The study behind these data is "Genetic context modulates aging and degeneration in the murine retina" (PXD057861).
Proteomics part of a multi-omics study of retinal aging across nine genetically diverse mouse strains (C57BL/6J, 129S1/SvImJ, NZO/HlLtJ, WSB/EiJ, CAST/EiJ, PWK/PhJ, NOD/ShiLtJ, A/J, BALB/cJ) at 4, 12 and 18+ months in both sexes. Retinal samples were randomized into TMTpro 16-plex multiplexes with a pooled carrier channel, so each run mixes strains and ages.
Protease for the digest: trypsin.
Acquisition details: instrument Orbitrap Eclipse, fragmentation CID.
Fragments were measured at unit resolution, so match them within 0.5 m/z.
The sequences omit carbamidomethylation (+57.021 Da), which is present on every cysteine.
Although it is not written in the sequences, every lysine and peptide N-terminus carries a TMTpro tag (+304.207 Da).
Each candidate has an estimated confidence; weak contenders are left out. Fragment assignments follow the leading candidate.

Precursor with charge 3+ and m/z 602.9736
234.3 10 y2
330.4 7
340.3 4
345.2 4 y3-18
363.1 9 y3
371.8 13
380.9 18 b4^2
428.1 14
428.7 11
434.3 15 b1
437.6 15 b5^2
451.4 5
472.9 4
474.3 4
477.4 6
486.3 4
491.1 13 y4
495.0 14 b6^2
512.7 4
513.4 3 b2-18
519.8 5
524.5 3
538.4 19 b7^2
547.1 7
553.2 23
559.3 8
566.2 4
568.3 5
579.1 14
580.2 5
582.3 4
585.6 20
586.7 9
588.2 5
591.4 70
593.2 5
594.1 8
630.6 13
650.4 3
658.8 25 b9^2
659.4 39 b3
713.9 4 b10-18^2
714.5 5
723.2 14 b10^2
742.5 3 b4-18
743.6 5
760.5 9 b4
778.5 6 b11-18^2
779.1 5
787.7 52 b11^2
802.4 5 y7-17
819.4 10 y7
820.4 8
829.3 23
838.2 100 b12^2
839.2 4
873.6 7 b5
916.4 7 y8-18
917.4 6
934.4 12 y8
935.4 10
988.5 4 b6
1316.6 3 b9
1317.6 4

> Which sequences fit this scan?
EPQTLDSQIQETN
Match confidence: secure

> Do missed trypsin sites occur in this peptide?
Zero missed sites.

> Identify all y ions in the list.
y2, y3, y4, y7 and y8.

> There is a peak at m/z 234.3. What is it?
Peak at m/z 234.3, assigned y2: the last 2 residues (TN), charge 1+.

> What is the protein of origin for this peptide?
Isoform 2 of Microtubule-associated protein 4 (Map4, P27546-2), residues 1112 to 1124 (not unique: other genes encoding it, 2).